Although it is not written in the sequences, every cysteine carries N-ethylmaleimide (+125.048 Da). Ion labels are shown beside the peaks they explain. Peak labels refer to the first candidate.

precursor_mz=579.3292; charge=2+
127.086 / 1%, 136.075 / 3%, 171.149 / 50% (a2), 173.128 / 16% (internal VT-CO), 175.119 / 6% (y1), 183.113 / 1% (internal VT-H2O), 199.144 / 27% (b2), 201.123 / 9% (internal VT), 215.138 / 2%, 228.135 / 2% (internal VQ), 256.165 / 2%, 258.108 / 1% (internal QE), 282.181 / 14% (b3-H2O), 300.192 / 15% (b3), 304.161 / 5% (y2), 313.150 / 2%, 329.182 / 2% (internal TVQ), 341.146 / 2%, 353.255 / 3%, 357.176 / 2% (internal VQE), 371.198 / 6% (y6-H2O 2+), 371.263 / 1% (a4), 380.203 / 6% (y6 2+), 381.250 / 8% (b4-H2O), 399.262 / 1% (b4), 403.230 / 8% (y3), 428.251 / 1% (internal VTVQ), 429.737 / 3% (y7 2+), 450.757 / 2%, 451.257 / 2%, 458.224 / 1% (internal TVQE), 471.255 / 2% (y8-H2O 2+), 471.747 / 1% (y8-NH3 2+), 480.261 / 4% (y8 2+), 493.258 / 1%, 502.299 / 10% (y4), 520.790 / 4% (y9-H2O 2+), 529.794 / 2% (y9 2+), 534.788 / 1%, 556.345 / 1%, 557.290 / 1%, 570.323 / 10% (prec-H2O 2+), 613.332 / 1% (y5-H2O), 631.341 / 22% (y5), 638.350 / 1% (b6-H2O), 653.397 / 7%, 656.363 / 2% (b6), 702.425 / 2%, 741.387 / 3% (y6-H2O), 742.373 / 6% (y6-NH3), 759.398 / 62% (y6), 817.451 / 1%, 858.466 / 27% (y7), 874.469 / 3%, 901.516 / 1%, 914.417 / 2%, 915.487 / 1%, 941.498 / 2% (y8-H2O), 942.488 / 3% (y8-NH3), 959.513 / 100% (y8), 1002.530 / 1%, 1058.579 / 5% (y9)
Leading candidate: VVTVQEVVER (99%)
Formula: C50H88N14O17 | Precursor error: -1.2 ppm | Share of listed intensity explained: 91% | Precursor neutral mass: 1156.644 Da

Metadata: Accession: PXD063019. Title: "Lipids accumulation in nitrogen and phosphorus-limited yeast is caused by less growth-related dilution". Species listed for the study: Yarrowia lipolytica and Rhodotorula toruloides. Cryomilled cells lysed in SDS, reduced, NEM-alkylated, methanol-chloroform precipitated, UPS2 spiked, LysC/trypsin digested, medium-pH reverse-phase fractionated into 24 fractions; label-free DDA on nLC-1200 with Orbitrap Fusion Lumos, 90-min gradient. Recorded for this sample: strain: IFO0880; material: cells; method: label-free data-dependent acquisition, Orbitrap Fusion Lumos. Protein cleavage by trypsin. Peptides were fragmented with HCD.